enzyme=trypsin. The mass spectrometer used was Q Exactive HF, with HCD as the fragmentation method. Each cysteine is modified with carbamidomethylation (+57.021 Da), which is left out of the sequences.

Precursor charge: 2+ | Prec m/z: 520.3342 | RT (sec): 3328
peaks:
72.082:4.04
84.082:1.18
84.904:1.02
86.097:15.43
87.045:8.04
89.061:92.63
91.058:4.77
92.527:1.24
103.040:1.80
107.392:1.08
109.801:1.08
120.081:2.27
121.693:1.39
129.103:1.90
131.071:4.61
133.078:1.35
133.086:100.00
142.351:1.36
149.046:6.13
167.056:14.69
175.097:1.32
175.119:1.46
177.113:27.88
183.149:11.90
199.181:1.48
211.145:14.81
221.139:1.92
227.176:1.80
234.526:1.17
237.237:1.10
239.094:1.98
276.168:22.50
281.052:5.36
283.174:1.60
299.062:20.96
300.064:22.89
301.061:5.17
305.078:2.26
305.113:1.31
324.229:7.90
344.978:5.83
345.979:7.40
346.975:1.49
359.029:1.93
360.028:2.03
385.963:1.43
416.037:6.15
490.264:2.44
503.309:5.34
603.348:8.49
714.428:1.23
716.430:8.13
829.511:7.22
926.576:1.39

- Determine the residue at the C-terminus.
  Arginine [R].

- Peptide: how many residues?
  It contains 9 residues.

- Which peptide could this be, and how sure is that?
  LPLLLVDTR
Confidence: near certain

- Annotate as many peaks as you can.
  * 72.082 = imm(V)
* 86.097 = imm(L/I)
* 175.119 = y1
* 183.149 = a2
* 211.145 = b2
* 276.168 = y2
* 324.229 = b3
* 490.264 = y4
* 603.348 = y5
* 716.430 = y6
* 829.511 = y7
* 926.576 = y8

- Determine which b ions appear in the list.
  b2 and b3.

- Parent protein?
  Mevalonate kinase (SMACR_03091, A0A8S8ZBY9), residues 319 to 327.

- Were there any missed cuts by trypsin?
  None were missed.

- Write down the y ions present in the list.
  y1, y2, y4, y5, y6, y7 and y8.